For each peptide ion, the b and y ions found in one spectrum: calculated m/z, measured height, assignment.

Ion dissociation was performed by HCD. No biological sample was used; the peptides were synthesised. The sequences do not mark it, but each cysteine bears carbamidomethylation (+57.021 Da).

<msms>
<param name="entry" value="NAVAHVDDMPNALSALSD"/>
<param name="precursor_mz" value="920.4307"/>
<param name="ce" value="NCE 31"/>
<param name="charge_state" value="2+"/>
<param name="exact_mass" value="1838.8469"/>
<mz>134.045 186.087 221.077 285.156 334.161 405.198 477.211 492.230 493.252 525.737 582.759 592.320 605.314 618.277 674.819 707.347 718.335 753.854 822.374 887.447 953.415 1050.467 1164.510 1235.547 1348.631 1506.701</mz>
<intensity>10 50 210 60 90 20 40 40 70 120 589 120 20 999 70 60 110 40 210 70 869 40 150 280 120 50</intensity>
<ann>"y1" "b2" "y2" "b3" "y3" "y4" "b9 2+" "y5" "b5" "b10 2+" "b11 2+" "b6" "y6" "b12 2+" "b13 2+" "b7" "b14 2+" "b15 2+" "b8" "y9" "b9" "b10" "b11" "b12" "b13" "b15"</ann>
</msms>

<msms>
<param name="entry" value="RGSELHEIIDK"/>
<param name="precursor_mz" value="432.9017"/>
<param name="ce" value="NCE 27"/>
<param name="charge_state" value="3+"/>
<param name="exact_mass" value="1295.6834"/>
<mz>147.113 262.140 301.162 340.677 375.224 377.708 405.199 430.204 434.250 461.741 488.308 518.283 543.289 570.798 575.796 617.350 680.347 754.409 809.390 922.474</mz>
<intensity>260 200 20 430 100 250 999 500 220 519 150 110 509 10 509 300 80 70 70 20</intensity>
<ann>"y1" "y2" "b3" "b6 2+" "y3" "y6 2+" "b7 2+" "b4" "y7 2+" "b8 2+" "y4" "b9 2+" "b5" "y10 2+" "b10 2+" "y5" "b6" "y6" "b7" "b8"</ann>
</msms>

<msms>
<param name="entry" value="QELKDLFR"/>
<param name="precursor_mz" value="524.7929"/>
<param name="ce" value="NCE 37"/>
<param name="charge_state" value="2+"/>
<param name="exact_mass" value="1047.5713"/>
<mz>175.119 258.108 322.187 339.700 371.193 396.242 435.271 460.764 550.298 678.393 791.477 920.520</mz>
<intensity>480 170 200 150 40 80 869 10 999 529 490 70</intensity>
<ann>"y1" "b2" "y2" "y5 2+" "b3" "y6 2+" "y3" "y7 2+" "y4" "y5" "y6" "y7"</ann>
</msms>

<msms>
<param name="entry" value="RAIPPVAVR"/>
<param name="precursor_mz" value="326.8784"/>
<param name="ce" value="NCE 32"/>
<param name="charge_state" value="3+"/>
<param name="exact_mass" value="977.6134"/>
<mz>175.119 219.645 228.146 271.176 274.187 319.703 341.230 345.224 438.282 444.293 541.346</mz>
<intensity>290 10 140 30 40 10 999 250 30 150 240</intensity>
<ann>"y1" "b4 2+" "b2" "y5 2+" "y2" "y6 2+" "b3" "y3" "b4" "y4" "y5"</ann>
</msms>

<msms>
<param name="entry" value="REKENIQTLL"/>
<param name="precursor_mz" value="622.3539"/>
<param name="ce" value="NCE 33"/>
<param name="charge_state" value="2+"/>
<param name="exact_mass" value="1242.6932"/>
<mz>132.102 245.186 286.151 329.169 346.234 385.711 414.246 449.741 500.265 543.289 556.807 657.331 770.416 898.474 999.522 1112.606</mz>
<intensity>104 364 187 177 62 281 104 312 489 364 281 583 739 999 406 62</intensity>
<ann>"y1" "y2" "b2" "b5 2+" "y3" "b6 2+" "b3" "b7 2+" "b8 2+" "b4" "b9 2+" "b5" "b6" "b7" "b8" "b9"</ann>
</msms>

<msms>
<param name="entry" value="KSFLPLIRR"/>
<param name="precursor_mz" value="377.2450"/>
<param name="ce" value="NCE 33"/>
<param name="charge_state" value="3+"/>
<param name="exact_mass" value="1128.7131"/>
<mz>175.119 327.724 331.220 384.266 444.304 457.800 476.287 501.316 557.388 654.441 767.525 799.508</mz>
<intensity>400 819 30 280 50 190 20 999 60 500 50 10</intensity>
<ann>"y1" "y5 2+" "y2" "y6 2+" "y3" "y7 2+" "b4" "y8 2+" "y4" "y5" "y6" "b7"</ann>
</msms>

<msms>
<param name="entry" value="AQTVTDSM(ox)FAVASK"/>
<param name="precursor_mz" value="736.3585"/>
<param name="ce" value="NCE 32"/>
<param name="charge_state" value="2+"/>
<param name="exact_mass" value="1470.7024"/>
<mz>147.113 200.103 234.145 301.151 305.182 400.219 404.250 475.287 501.267 536.753 622.356 769.391 850.361 856.423 971.450 1068.467 1072.498 1171.566 1272.614</mz>
<intensity>120 999 290 589 509 30 240 150 30 40 150 70 10 230 260 20 929 300 430</intensity>
<ann>"y1" "b2" "y2" "b3" "y3" "b4" "y4" "y5" "b5" "y10 2+" "y6" "y7" "b8" "y8" "y9" "b10" "y10" "y11" "y12"</ann>
</msms>

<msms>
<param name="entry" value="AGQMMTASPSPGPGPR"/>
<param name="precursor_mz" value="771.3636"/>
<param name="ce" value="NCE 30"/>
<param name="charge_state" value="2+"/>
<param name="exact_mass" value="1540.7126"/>
<mz>129.066 257.124 272.172 388.165 426.246 519.205 580.320 620.253 667.352 691.290 764.405 778.322 851.437 922.474 962.407 1023.522 1154.562 1285.603</mz>
<intensity>50 450 20 210 40 90 280 40 40 40 999 60 739 500 20 789 450 190</intensity>
<ann>"b2" "b3" "y2" "b4" "y4" "b5" "y6" "b6" "y7" "b7" "y8" "b8" "y9" "y10" "b10" "y11" "y12" "y13"</ann>
</msms>

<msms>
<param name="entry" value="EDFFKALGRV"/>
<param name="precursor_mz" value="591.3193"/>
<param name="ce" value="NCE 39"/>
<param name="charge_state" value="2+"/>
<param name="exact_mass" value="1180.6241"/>
<mz>245.077 322.216 331.209 392.145 395.750 444.293 469.285 515.330 526.798 532.780 643.425 790.493 937.562 1052.589</mz>
<intensity>689 90 130 150 60 250 50 999 30 60 649 350 70 30</intensity>
<ann>"b2" "y6 2+" "y3" "b3" "y7 2+" "y4" "y8 2+" "y5" "y9 2+" "b9 2+" "y6" "y7" "y8" "y9"</ann>
</msms>

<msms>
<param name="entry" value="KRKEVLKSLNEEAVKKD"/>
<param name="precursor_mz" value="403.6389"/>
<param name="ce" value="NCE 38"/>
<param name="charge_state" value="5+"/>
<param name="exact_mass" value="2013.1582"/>
<mz>134.045 245.155 262.140 271.674 280.674 285.203 321.208 377.750 390.235 413.298 441.798 466.738 485.314 489.303 541.856 542.341 560.340 598.877 641.409 663.399 689.383 754.493 818.425 882.588</mz>
<intensity>231 77 999 38 115 269 38 154 807 77 77 77 154 231 77 231 192 115 192 38 115 269 38 38</intensity>
<ann>"y1" "y4 2+" "y2" "b4 2+" "y5 2+" "b2" "b5 2+" "b6 2+" "y3" "b3" "b7 2+" "y8 2+" "b8 2+" "y4" "b9 2+" "b4" "y5" "b10 2+" "b5" "b11 2+" "y6" "b6" "y7" "b7"</ann>
</msms>

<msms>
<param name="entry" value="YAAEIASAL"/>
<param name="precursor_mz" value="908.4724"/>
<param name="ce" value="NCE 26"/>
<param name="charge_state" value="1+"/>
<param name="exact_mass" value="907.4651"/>
<mz>203.139 235.108 290.171 306.145 361.208 435.187 474.292 548.271 603.335 619.309 674.372 706.341 777.378</mz>
<intensity>20 120 70 250 70 999 170 729 60 689 30 470 500</intensity>
<ann>"y2" "b2" "y3" "b3" "y4" "b4" "y5" "b5" "y6" "b6" "y7" "b7" "b8"</ann>
</msms>

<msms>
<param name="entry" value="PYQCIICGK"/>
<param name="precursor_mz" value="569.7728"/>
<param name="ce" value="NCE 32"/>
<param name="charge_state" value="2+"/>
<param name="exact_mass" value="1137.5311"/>
<mz>147.113 204.134 261.123 364.165 389.182 439.715 477.249 521.246 549.213 590.333 662.297 750.364 775.381 878.422 1041.486</mz>
<intensity>120 300 609 999 370 50 569 80 210 280 180 789 70 799 729</intensity>
<ann>"y1" "y2" "b2" "y3" "b3" "y7 2+" "y4" "y8 2+" "b4" "y5" "b5" "y6" "b6" "y7" "y8"</ann>
</msms>

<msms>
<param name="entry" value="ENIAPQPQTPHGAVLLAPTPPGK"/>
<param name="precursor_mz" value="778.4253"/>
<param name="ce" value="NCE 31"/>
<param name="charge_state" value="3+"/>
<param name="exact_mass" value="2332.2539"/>
<mz>147.113 204.134 244.093 301.187 357.177 398.240 428.214 499.287 596.340 629.369 667.377 677.896 728.420 780.461 792.449 840.975 893.545 905.005 953.531 989.049 992.614 1063.651 1120.672 1257.731 1354.784 1455.832 1680.943</mz>
<intensity>40 20 829 100 430 999 70 20 220 50 160 40 60 70 20 659 50 20 380 110 30 20 70 20 220 50 60</intensity>
<ann>"y1" "y2" "b2" "y3" "b3" "y4" "b4" "y5" "y6" "y13 2+" "y7" "y14 2+" "y15 2+" "y8" "y16 2+" "y17 2+" "y9" "y18 2+" "y19 2+" "y20 2+" "y10" "y11" "y12" "y13" "y14" "y15" "y17"</ann>
</msms>